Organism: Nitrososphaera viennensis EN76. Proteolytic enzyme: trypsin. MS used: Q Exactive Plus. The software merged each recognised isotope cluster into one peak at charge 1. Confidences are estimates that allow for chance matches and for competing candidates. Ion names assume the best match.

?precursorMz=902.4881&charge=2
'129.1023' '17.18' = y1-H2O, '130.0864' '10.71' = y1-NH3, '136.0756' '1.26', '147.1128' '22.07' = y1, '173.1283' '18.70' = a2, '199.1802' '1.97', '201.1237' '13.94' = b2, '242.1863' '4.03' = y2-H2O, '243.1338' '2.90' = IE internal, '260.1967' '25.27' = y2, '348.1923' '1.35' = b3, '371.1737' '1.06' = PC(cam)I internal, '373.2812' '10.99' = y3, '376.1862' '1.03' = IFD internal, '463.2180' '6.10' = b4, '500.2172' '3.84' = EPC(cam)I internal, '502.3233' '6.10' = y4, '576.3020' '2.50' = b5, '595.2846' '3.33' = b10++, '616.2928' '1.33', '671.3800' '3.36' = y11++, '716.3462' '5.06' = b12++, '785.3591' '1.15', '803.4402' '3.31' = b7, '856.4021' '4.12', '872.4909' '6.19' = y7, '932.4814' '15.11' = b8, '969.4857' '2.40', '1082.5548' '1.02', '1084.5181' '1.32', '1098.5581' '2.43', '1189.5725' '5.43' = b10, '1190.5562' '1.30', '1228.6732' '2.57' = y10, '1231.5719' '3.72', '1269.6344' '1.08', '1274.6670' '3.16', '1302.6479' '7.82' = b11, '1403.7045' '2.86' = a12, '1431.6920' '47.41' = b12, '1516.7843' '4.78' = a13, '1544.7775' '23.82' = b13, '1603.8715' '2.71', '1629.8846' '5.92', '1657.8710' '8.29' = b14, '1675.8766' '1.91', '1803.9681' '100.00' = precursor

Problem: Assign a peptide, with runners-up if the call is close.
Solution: SIFDIAREPC(cam)IEILK
Est. probability: 99%
Not ruled out: nothing close

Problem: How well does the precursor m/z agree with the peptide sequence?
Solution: Taking 902.4873 as the calculated m/z, the error equals +0.9 ppm.

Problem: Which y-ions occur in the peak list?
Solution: y1, y2, y3, y4, y7, y10 and y11.

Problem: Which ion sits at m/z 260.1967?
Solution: The ion observed at m/z 260.1967 is y2. It represents the last 2 residues (LK), charge 1+.